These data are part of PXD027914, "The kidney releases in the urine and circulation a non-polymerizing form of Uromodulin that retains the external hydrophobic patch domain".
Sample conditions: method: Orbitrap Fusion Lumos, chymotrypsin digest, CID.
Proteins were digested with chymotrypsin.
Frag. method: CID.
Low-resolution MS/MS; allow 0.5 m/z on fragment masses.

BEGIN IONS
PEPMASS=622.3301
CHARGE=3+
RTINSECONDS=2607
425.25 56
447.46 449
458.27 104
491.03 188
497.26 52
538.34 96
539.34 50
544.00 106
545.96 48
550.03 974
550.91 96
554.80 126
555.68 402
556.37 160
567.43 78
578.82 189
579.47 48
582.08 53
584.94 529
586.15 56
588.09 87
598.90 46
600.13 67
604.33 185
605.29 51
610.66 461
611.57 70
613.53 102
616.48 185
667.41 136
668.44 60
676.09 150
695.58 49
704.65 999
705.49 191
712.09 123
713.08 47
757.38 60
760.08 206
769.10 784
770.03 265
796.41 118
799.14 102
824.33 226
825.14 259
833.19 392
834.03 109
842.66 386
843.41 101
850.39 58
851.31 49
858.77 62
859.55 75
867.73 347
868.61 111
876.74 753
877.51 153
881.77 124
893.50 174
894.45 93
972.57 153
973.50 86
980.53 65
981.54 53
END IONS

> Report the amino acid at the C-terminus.
The residue is leucine or isoleucine (L/I).

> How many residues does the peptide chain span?
16 residues in total.

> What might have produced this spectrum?
LSQEGLEKSPEEIRHL [confident, 99%]

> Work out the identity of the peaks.
y3 +RHL 425.25
y4 +I 538.34
y5 +E 667.41
y6 +E 796.41
y7 +P 893.50
y7 2+ 447.46
y8 +S 980.53
y8 2+ 491.03
y9 2+ +K 554.80
y11 2+ +LE 676.09
y12 2+ +G 704.65
y13 2+ +E 769.10
y14 2+ +Q 833.19
y14 3+ 555.68
y15 2+ +S 876.74
y15 3+ 584.94
b4 458.27
b7 +GLE 757.38
b9 +KS 972.57
b14 2+ 799.14
b15 2+ +H 867.73
b5-H2O 497.26
b13-H2O 2+ 712.09
precursor-H2O 3+ 616.48
y5 iso1 668.44
y7 iso1 894.45
b9 iso1 973.50

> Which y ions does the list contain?
y3, y4, y5, y6, y7, y8, y9, y11, y12, y13, y14 and y15.

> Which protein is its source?
3-mercaptopyruvate sulfurtransferase (MPST, P25325), residues 217 to 232.